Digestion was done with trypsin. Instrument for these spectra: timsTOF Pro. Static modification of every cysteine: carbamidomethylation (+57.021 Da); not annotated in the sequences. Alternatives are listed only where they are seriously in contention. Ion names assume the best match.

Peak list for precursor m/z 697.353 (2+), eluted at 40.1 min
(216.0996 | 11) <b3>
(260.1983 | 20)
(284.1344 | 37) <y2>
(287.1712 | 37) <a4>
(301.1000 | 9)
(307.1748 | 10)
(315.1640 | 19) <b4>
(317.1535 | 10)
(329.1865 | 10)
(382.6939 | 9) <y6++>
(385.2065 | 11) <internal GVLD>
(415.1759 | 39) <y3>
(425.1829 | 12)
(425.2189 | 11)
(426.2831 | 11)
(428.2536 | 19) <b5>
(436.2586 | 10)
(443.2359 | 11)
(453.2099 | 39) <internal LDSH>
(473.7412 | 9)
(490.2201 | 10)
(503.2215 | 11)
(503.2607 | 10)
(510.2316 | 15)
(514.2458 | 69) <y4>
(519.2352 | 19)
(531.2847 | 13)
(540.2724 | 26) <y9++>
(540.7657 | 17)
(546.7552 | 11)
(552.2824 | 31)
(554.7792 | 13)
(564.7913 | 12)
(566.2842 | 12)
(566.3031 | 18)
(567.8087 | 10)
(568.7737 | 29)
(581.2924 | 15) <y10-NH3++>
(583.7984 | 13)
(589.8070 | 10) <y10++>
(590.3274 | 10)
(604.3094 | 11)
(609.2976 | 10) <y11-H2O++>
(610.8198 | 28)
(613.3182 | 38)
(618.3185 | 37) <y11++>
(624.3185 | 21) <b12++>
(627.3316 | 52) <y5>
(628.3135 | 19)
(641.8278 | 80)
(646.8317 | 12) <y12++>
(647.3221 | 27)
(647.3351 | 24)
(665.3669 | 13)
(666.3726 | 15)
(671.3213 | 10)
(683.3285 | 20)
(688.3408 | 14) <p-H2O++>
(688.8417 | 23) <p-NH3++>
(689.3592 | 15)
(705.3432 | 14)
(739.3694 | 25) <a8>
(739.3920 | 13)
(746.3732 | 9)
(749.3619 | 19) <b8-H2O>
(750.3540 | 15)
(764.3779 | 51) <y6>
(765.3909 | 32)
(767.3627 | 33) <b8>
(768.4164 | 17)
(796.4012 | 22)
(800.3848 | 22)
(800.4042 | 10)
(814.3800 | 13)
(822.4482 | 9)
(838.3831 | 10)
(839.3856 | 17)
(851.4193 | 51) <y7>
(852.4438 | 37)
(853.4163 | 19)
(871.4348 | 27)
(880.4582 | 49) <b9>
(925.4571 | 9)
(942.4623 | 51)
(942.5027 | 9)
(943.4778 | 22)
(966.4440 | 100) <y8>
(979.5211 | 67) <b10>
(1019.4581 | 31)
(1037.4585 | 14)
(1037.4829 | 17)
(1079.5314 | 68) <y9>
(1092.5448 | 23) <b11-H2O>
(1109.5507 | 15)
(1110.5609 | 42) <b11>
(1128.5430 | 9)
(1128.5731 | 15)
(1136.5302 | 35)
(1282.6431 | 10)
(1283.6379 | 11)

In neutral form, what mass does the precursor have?
1392.691 Da, the result of (m/z minus 1.00728) times 2.

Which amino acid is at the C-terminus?
Q, glutamine.

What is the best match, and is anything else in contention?
- TGGVLDSHLVMHQ: 99%